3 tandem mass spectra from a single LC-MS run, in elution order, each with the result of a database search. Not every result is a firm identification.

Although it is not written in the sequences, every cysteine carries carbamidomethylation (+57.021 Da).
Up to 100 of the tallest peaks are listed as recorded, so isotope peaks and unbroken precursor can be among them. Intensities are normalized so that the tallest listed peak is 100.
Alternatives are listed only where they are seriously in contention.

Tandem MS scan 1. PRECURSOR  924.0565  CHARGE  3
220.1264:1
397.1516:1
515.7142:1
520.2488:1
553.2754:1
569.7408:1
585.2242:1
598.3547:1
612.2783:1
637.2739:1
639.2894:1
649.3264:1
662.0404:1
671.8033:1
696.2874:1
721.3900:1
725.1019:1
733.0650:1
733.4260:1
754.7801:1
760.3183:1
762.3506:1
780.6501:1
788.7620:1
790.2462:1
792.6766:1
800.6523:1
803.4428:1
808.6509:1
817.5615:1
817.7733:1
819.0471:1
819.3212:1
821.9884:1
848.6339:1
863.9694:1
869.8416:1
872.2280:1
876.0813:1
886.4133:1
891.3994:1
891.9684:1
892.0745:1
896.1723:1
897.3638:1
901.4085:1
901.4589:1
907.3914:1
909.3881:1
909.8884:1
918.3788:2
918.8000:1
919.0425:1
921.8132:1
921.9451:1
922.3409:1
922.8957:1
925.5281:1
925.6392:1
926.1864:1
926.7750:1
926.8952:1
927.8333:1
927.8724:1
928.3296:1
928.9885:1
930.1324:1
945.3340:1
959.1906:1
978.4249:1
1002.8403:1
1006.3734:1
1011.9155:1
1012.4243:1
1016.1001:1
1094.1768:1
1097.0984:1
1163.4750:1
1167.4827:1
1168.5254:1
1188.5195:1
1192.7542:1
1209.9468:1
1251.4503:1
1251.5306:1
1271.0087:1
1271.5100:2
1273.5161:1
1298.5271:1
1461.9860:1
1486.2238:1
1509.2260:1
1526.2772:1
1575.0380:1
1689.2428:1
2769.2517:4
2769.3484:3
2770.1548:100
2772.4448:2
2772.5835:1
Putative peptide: TKS(+79.97)PPASSAASADQHSQSGSSSDNTER (confidence 0.30) / TKSPPAS(+79.97)SAASADQHSQSGSSSDNTER (confidence 0.05) / TKSPPASS(+79.97)AASADQHSQSGSSSDNTER (confidence 0.05) / TKSPPASSAAS(+79.97)ADQHSQSGSSSDNTER (confidence 0.05)
The site of the modification is ambiguous.
Fragment ions (top candidate): 397.1516 b3 | 696.2874 y13++ | 760.3183 y14++ | 819.3212 b8-NH3 | 891.3994 precursor-H3PO4+++ | 907.3914 b9 | 909.8884 b18++ | 918.3788 precursor-NH3+++ | 978.4249 b10 | 1167.4827 y11 | 1251.5306 b13 | 1271.0087 y25++ | 1271.5100 y25++ isotope | 1298.5271 b26++ | 2770.1548 precursor

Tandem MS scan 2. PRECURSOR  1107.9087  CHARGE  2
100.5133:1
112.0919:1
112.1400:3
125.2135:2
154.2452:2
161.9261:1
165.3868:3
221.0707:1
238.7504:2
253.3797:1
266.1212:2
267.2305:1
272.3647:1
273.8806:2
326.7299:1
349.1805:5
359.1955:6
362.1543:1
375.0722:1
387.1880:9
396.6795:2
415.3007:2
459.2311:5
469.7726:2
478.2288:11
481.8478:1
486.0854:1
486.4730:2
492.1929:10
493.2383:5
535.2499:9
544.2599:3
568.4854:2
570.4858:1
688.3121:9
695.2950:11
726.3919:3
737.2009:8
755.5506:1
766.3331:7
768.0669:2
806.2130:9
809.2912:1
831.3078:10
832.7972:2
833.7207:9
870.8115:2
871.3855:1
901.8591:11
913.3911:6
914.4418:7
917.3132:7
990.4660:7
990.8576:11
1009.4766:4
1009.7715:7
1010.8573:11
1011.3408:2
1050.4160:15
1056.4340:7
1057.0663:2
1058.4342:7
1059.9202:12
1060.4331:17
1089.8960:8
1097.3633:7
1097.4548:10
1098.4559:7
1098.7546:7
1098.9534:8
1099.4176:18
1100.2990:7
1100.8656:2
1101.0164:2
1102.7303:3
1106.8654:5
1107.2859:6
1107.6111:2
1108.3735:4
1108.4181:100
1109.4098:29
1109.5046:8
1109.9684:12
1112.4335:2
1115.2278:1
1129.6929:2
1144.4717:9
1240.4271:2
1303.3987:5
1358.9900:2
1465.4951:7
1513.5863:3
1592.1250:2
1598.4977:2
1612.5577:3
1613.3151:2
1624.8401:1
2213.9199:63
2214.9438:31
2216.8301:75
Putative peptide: ESVASMGADS(+79.97)GDDFASDGSSSR (confidence 0.70) / ESVAS(+79.97)MGADSGDDFASDGSSSR (confidence 0.20)
The site of the modification is ambiguous.
Fragment ions (top candidate): 349.1805 y3 | 359.1955 a4 | 387.1880 b4 | 493.2383 y5 | 695.2950 y7 | 766.3331 y8 | 913.3911 y9 | 990.8576 y20-H2O++ | 1465.4951 y14-NH3

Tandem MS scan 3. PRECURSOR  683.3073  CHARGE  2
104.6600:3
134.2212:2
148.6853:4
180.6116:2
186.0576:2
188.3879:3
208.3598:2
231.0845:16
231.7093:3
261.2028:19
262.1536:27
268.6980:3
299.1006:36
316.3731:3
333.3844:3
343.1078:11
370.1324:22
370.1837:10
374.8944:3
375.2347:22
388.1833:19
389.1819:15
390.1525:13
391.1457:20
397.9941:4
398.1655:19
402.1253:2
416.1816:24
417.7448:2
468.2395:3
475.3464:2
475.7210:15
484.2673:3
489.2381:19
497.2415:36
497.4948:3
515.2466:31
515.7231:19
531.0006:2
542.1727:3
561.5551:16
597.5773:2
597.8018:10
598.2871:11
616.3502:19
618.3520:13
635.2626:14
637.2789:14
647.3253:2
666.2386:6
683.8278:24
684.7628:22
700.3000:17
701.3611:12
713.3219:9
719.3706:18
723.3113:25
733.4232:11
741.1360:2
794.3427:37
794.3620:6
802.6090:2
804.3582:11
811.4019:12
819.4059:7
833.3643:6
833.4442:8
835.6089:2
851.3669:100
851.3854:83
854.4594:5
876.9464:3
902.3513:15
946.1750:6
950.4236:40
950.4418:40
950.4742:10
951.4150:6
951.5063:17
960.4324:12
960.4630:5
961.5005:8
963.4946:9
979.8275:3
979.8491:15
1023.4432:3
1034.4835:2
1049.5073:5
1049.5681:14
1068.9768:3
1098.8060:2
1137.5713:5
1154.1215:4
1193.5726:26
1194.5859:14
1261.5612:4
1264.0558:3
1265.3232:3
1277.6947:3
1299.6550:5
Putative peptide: DGGSVVGASVFY(+79.97)K (confidence 0.99)
Fragment ions: 299.1006 b4-H2O | 388.1833 a5 | 398.1655 b5-H2O | 416.1816 b5 | 475.7210 y8++ | 497.2415 b6-H2O | 515.2466 b6 | 723.3113 y5 | 794.3427 y6 | 811.4019 b10-H2O | 833.3643 y7-H2O | 851.3669 y7 | 950.4418 y8 | 1049.5073 y9 | 1193.5726 y11 | 1194.5859 y11 isotope

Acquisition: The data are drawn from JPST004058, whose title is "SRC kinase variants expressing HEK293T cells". The material is from Homo sapiens. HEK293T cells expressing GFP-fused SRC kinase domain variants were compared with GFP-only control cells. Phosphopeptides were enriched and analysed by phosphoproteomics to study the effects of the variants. Sample details: strain: HEK293T; material: cell lysate; extract: TiO2 phosphopeptide enrichment. Proteolysis: trypsin.